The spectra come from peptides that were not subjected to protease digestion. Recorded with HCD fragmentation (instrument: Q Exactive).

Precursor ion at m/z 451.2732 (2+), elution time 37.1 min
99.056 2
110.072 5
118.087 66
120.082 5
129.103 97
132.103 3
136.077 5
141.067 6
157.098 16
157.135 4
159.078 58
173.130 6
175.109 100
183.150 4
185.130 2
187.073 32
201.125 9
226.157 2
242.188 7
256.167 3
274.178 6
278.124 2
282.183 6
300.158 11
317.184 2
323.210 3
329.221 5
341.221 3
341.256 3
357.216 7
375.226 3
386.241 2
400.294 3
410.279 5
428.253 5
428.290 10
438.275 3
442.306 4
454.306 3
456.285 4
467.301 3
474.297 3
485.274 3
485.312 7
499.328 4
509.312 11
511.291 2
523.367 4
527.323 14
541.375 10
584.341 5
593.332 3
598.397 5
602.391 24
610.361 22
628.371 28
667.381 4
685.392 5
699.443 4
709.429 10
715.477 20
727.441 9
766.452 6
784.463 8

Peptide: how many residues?
It contains 9 residues.

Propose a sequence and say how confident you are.
DALKVTVGV (0.99)

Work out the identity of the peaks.
118.087  y(1)
157.098  y(2)-H2O
157.135  internal AL-CO
159.078  a(2)
173.130  internal VT-CO
175.109  y(2)
185.130  internal AL
187.073  b(2)
201.125  internal VT
242.188  internal LK
256.167  y(3)-H2O
274.178  y(3)
300.158  b(3)
329.221  internal KVT
341.256  internal LKV
357.216  y(4)-H2O
375.226  y(4)
428.253  b(4)
428.290  internal KVTV
442.306  internal LKVT
456.285  y(5)-H2O
474.297  y(5)
499.328  a(5)
509.312  b(5)-H2O
527.323  b(5)
602.391  y(6)
610.361  b(6)-H2O
628.371  b(6)
699.443  a(7)
709.429  b(7)-H2O
715.477  y(7)
727.441  b(7)
766.452  b(8)-H2O
784.463  b(8)

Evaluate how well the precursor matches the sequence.
+4.2 ppm, based on a calculated m/z of 451.2713.